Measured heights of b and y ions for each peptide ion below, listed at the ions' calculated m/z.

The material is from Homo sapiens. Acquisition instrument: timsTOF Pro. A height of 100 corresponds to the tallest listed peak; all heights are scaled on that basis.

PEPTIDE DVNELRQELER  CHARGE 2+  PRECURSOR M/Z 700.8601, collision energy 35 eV
- mz:304.162 ab:64 y2
- mz:329.146 ab:61 b3
- mz:417.246 ab:100 y3
- mz:458.188 ab:75 b4
- mz:546.288 ab:76 y4
- mz:571.272 ab:33 b5
- mz:674.347 ab:54 y5
- mz:727.373 ab:34 b6
- mz:943.532 ab:23 y7
- mz:984.474 ab:45 b8
- mz:1097.559 ab:53 b9
- mz:1226.601 ab:24 b10

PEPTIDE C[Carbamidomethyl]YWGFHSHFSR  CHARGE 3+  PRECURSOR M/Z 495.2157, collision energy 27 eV
- mz:317.159 ab:40 y5^2
- mz:385.688 ab:42 y6^2
- mz:409.219 ab:36 y3
- mz:459.222 ab:16 y7^2
- mz:487.733 ab:42 y8^2
- mz:538.214 ab:12 b8^2
- mz:546.278 ab:38 y4
- mz:567.202 ab:21 b4
- mz:580.773 ab:100 y9^2
- mz:633.310 ab:52 y5
- mz:662.305 ab:31 y10^2
- mz:770.369 ab:37 y6
- mz:917.438 ab:17 y7
- mz:974.459 ab:21 y8

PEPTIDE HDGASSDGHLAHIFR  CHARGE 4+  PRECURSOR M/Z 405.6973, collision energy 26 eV
- mz:253.093 ab:43 b2
- mz:278.112 ab:38 b6^2
- mz:286.669 ab:49 y4^2
- mz:310.115 ab:82 b3
- mz:322.187 ab:100 y2
- mz:364.136 ab:48 b8^2
- mz:378.729 ab:62 y6^2
- mz:381.152 ab:61 b4
- mz:432.665 ab:59 b9^2
- mz:435.271 ab:81 y3
- mz:447.259 ab:52 y7^2
- mz:468.184 ab:69 b5
- mz:475.770 ab:18 y8^2
- mz:524.726 ab:71 b11^2
- mz:533.283 ab:40 y9^2
- mz:555.216 ab:47 b6
- mz:572.330 ab:71 y4
- mz:576.799 ab:25 y10^2
- mz:593.255 ab:38 b12^2
- mz:643.367 ab:61 y5
- mz:670.243 ab:29 b7
- mz:727.264 ab:48 b8
- mz:756.452 ab:97 y6
- mz:864.323 ab:38 b9
- mz:893.510 ab:8 y7
- mz:1065.559 ab:35 y9

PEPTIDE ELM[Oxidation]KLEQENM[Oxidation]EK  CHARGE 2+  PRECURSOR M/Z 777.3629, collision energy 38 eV
- mz:243.134 ab:18 b2
- mz:276.155 ab:52 y2
- mz:390.169 ab:47 b3
- mz:423.191 ab:33 y3
- mz:518.264 ab:52 b4
- mz:537.234 ab:39 y4
- mz:631.348 ab:45 b5
- mz:666.276 ab:100 y5
- mz:760.391 ab:61 b6
- mz:794.335 ab:50 y6
- mz:923.378 ab:31 y7
- mz:1036.462 ab:54 y8
- mz:1131.535 ab:29 b9
- mz:1164.557 ab:8 y9
- mz:1407.613 ab:50 b11

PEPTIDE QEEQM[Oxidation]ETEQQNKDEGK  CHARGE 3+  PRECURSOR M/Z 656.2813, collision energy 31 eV
- mz:333.177 ab:9 y3
- mz:387.151 ab:54 b3
- mz:409.704 ab:67 y7^2
- mz:448.204 ab:54 y4
- mz:538.254 ab:50 y9^2
- mz:576.299 ab:33 y5
- mz:588.778 ab:81 y10^2
- mz:653.299 ab:57 y11^2
- mz:690.342 ab:11 y6
- mz:726.817 ab:38 y12^2
- mz:790.846 ab:32 y13^2
- mz:817.834 ab:60 b13^2
- mz:818.400 ab:9 y7
- mz:855.368 ab:40 y14^2
- mz:919.889 ab:100 y15^2
- mz:946.459 ab:23 y8
- mz:1021.378 ab:9 b8
- mz:1075.501 ab:10 y9

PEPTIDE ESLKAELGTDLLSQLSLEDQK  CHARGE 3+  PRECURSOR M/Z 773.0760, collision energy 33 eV
- mz:217.082 ab:67 b2
- mz:275.171 ab:40 y2
- mz:360.182 ab:47 y6^2
- mz:390.198 ab:56 y3
- mz:414.727 ab:67 b8^2
- mz:458.261 ab:41 b4
- mz:480.753 ab:59 y8^2
- mz:519.241 ab:27 y4
- mz:522.764 ab:39 b10^2
- mz:529.298 ab:40 b5
- mz:579.306 ab:100 b11^2
- mz:580.812 ab:36 y10^2
- mz:632.325 ab:28 y5
- mz:635.848 ab:38 b12^2
- mz:637.354 ab:43 y11^2
- mz:658.341 ab:37 b6
- mz:679.364 ab:39 b13^2
- mz:694.867 ab:34 y12^2
- mz:719.357 ab:98 y6
- mz:743.393 ab:26 b14^2
- mz:771.425 ab:31 b7
- mz:773.902 ab:58 y14^2
- mz:799.935 ab:25 b15^2
- mz:828.446 ab:34 b8
- mz:832.441 ab:63 y7
- mz:929.494 ab:28 b9
- mz:960.500 ab:22 y8
- mz:1044.521 ab:41 b10
- mz:1047.532 ab:25 y9
- mz:1086.057 ab:51 b20^2
- mz:1157.605 ab:15 b11
- mz:1160.616 ab:23 y10
- mz:1270.689 ab:14 b12
- mz:1388.727 ab:14 y12